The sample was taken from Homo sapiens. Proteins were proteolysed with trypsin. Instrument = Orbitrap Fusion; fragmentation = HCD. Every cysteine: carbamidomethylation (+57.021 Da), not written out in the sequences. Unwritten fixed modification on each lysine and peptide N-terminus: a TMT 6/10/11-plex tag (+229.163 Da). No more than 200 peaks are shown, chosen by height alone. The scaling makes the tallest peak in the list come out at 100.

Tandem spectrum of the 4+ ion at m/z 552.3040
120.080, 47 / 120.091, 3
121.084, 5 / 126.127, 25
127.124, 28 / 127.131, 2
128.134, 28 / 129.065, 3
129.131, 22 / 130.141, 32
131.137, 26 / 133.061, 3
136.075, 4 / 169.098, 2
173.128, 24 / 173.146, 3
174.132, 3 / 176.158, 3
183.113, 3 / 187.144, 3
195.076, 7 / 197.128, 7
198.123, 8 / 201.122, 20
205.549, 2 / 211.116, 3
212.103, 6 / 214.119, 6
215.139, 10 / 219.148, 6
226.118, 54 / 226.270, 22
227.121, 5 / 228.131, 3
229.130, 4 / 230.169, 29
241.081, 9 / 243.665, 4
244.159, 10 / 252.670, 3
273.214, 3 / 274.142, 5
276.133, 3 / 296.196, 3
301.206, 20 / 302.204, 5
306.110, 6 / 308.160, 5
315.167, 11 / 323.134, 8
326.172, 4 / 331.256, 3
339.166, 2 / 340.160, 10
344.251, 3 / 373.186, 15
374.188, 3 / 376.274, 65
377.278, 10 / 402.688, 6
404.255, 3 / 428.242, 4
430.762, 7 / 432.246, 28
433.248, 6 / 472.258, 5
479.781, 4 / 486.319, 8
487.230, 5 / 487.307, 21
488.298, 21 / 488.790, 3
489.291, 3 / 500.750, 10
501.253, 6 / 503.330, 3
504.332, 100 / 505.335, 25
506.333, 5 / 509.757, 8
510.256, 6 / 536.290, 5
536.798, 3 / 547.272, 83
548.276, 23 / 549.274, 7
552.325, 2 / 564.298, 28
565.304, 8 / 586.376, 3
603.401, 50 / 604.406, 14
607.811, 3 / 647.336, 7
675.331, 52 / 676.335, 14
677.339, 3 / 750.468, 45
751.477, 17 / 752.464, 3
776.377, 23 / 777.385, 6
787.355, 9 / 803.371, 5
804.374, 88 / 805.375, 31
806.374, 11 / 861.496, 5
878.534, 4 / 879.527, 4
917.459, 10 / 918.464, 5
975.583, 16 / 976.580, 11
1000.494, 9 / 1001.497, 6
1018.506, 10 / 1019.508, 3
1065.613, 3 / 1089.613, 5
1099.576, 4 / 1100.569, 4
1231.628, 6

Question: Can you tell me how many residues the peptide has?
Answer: 15 residues.

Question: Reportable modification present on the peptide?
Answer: Modifications to report: none.

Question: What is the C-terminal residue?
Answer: Lysine, K.

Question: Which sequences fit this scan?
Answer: AMDQEITVNPQFVQK
Probability correct: 0.99

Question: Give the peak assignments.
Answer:
m/z 376.274: y(1)
m/z 504.332: y(2)
m/z 252.670: y(2)++
m/z 603.401: y(3)
m/z 302.204: y(3)++
m/z 750.468: y(4)
m/z 878.534: y(5)
m/z 975.583: y(6)
m/z 488.298: y(6)++
m/z 1089.613: y(7)
m/z 301.206: b(1)
m/z 432.246: b(2)
m/z 547.272: b(3)
m/z 675.331: b(4)
m/z 804.374: b(5)
m/z 917.459: b(6)
m/z 1018.506: b(7)
m/z 486.319: y(2)-H2O
m/z 487.307: y(2)-NH3
m/z 244.159: y(2)-NH3++
m/z 586.376: y(3)-NH3
m/z 861.496: y(5)-NH3
m/z 479.781: y(6)-NH3++
m/z 1000.494: b(7)-H2O
m/z 273.214: a(1)
m/z 404.255: a(2)
m/z 647.336: a(4)
m/z 776.377: a(5)
m/z 173.128: int TV-CO
m/z 183.113: int TV-H2O
m/z 187.144: int IT-CO
m/z 197.128: int IT-H2O
m/z 198.123: int PQ-CO
m/z 201.122: int TV
m/z 212.103: int NP
m/z 214.119: int VN
m/z 215.139: int IT
m/z 226.118: int PQ
m/z 228.131: int VQ
m/z 276.133: int QF
m/z 315.167: int TVN
m/z 340.160: int NPQ
m/z 373.186: int PQF
m/z 472.258: int PQFV
m/z 487.230: int NPQF
m/z 120.080: immonium F
m/z 230.169: whole tag
m/z 126.127: reporter
m/z 127.124: reporter
m/z 127.131: reporter
m/z 128.134: reporter
m/z 129.131: reporter
m/z 130.141: reporter
m/z 131.137: reporter
m/z 121.084: immonium F 13C
m/z 174.132: int TV-CO 13C
m/z 227.121: int PQ 13C
m/z 374.188: int PQF 13C
m/z 377.278: y(1) 13C
m/z 433.248: b(2) 13C
m/z 505.335: y(2) 13C
m/z 548.276: b(3) 13C
m/z 549.274: b(3) 13C2
m/z 604.406: y(3) 13C
m/z 676.335: b(4) 13C
m/z 677.339: b(4) 13C2
m/z 751.477: y(4) 13C
m/z 777.385: a(5) 13C
m/z 805.375: b(5) 13C
m/z 806.374: b(5) 13C2
m/z 918.464: b(6) 13C
m/z 976.580: y(6) 13C
m/z 1001.497: b(7)-H2O 13C
m/z 1019.508: b(7) 13C

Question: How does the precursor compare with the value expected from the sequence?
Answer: 0.0 ppm, based on a calculated m/z of 552.3040.

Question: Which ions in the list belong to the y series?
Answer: y1, y2, y3, y4, y5, y6 and y7.